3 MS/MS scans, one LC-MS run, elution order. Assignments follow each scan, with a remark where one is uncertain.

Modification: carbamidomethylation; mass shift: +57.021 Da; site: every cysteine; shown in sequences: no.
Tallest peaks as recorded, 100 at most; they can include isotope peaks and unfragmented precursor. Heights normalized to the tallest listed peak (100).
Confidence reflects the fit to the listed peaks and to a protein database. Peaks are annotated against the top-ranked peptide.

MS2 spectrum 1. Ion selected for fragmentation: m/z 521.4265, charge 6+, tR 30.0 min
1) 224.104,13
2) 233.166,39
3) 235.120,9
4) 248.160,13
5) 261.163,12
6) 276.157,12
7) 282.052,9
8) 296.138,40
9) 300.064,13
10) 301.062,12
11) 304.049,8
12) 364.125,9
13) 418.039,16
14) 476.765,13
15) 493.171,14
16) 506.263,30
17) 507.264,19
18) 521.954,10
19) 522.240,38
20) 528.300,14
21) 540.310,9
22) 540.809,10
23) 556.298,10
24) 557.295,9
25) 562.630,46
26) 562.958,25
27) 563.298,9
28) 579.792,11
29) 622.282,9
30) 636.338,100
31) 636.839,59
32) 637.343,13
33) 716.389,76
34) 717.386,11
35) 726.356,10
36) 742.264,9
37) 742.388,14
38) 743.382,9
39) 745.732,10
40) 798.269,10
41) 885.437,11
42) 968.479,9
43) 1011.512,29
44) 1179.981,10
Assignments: no assignments
Candidate: no confident match

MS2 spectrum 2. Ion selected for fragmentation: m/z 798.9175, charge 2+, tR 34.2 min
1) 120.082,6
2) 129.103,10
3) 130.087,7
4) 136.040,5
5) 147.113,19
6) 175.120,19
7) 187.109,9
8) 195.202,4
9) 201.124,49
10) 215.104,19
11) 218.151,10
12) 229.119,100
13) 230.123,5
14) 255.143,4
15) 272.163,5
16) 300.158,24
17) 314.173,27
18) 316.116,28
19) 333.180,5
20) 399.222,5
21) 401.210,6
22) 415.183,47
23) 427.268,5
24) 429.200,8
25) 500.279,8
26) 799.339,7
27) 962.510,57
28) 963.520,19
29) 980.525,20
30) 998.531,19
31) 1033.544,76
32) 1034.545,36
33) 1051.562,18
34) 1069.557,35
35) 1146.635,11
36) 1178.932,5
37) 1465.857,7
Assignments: no assignments
Candidate: unidentified

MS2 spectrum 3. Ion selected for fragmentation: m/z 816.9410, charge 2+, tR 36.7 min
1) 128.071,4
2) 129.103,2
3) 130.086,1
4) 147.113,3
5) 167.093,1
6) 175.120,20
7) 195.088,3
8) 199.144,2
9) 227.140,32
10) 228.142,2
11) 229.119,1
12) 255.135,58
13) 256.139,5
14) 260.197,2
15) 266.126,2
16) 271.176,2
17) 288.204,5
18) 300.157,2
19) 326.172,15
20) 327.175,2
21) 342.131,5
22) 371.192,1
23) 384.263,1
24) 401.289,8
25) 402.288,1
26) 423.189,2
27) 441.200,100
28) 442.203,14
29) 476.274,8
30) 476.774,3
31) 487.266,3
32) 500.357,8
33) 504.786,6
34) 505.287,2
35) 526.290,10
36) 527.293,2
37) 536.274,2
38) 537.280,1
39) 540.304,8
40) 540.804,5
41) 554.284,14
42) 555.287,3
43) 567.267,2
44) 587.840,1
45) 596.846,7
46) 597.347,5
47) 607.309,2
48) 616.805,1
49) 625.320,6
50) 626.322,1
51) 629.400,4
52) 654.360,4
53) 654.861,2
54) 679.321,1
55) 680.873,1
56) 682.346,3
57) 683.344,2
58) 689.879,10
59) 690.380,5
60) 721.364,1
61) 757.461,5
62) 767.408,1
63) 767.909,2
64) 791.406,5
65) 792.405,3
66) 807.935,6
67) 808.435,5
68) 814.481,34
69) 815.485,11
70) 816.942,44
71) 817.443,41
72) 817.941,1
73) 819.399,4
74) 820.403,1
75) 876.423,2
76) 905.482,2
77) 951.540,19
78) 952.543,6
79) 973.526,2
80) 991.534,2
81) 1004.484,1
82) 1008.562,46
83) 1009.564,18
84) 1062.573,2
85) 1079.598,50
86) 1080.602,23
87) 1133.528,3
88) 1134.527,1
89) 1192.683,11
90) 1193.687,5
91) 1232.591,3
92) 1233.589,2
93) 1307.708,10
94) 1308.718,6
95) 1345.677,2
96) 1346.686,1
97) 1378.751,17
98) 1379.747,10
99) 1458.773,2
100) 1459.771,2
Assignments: no assignments
Candidate: no peptide assigned

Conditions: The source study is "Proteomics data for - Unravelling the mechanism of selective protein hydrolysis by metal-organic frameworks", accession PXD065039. The sample was sourced from Bos taurus. Sample details: material: purified myoglobin; treatment: UiO-66 hydrolysis. Proteins were proteolysed with trypsin. Acquisition instrument: Q Exactive HF.